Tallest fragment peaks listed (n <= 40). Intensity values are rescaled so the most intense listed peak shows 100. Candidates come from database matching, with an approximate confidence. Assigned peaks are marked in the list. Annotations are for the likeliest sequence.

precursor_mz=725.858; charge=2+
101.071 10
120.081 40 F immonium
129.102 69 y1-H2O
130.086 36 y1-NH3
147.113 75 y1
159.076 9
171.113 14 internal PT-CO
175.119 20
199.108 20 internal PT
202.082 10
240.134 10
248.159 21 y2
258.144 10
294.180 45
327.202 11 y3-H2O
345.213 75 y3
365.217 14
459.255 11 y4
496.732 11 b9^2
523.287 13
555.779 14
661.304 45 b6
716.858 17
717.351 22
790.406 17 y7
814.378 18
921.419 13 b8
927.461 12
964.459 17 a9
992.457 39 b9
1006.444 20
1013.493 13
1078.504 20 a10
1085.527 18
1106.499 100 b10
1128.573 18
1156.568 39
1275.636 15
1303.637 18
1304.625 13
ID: GGNRFEPYANPTK - 99%
Mods: none | Formula: C64H95N19O20 | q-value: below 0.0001 | Stretches of unproven order: G1-E6, P7-Y8

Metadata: Sample origin: Homo sapiens. Conditions of this sample: material: lung tissue, laser capture microdissected; clinical group: non-fibrotic control. The protease used was trypsin. Instrument: Q Exactive HF (fragmentation by HCD).